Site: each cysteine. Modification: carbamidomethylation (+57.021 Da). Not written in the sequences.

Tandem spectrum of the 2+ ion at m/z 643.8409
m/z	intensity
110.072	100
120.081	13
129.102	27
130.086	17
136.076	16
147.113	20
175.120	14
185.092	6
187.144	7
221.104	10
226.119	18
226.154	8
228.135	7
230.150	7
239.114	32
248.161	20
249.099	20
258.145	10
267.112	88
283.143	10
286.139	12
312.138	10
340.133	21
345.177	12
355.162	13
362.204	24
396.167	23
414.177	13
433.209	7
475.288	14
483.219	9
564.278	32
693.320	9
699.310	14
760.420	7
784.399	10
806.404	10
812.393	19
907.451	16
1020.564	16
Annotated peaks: 147.113 -> y1 +K | 248.161 -> y2 +T | 362.204 -> y3 +N | 475.288 -> y4 +I | 760.420 -> y7 +DGI | 1020.564 -> y9 +FI | 267.112 -> b2 +HE | 414.177 -> b3 +F | 699.310 -> b6 +IDG | 812.393 -> b7 +I | 129.102 -> y1-H2O | 130.086 -> y1-NH3 | 230.150 -> y2-H2O | 345.177 -> y3-NH3 | 249.099 -> b2-H2O | 396.167 -> b3-H2O | 239.114 -> a2 | 784.399 -> a7 | 228.135 -> int. IN | 286.139 -> int. IDG | 433.209 -> int. FIDG | 110.072 -> H immonium | 120.081 -> F immonium
First choice: HEFIDGIINTK
P(correct): 99%
Runners-up: none close
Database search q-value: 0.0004; Measured neutral mass: 1285.667 Da

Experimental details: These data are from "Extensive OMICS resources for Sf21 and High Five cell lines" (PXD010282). Species in the dataset: Spodoptera frugiperda and Trichoplusia ni. Recorded for this sample: strain: Sf21; material: cells; extract: tryptic peptides, high pH reversed-phase prefractionated; method: MaxQuant Andromeda peak list, HCD FTMS. Proteins were proteolysed with trypsin. Charge deconvolution was applied to those fragments whose charge was readable.